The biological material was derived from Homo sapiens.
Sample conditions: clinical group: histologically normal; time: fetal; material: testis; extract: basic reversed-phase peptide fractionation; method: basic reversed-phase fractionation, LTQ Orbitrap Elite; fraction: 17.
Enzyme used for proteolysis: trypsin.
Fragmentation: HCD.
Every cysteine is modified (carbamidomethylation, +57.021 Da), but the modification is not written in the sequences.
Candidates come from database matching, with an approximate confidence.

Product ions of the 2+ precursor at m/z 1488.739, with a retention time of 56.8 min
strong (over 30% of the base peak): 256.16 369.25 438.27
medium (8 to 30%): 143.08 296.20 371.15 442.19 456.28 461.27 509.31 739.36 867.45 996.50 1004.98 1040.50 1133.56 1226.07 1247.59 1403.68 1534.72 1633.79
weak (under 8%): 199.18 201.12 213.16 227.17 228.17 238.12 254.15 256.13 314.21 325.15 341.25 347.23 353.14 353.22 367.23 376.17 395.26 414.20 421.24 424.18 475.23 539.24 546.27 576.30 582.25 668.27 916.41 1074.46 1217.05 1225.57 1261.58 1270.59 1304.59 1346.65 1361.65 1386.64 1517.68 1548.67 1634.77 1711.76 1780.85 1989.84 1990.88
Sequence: (carb)-VIISAPSADAPMFVMGVNHEKYDNSLK, very high, 99%
Elemental formula: C131H206N34O41S2; Theoretical neutral mass: 2975.4521 Da; Protein match: Glyceraldehyde-3-phosphate dehydrogenase (GAPDH, P04406); Protein positions: 119-145; Observed mass: 2975.463 Da
Marked peaks: 347.23 = y3; 461.27 = y4; 576.30 = y5; 739.36 = y6; 867.45 = y7; 996.50 = y8; 1133.56 = y9; 1247.59 = y10; 1403.68 = y12; 1534.72 = y13; 1633.79 = y14; 1780.85 = y15; 1004.98 = y17^2+; 1040.50 = y18^2+; 1225.57 = y22^2+; 143.08 = b1; 256.16 = b2; 369.25 = b3; 456.28 = b4; 1217.05 = y22-NH3^2+; 438.27 = b4-H2O; 509.31 = b5-H2O; 228.17 = a2; 341.25 = a3; 199.18 = int II-CO; 201.12 = int IS; 227.17 = int II; 238.12 = int SAP-H2O; 256.13 = int SAP; 296.20 = int IIS-H2O; 314.21 = int IIS; 371.15 = int PSAD; 376.17 = int PMF; 442.19 = int PSADA; 475.23 = int PMFV; 539.24 = int PSADAP; 1226.07 = y22^2+ isotope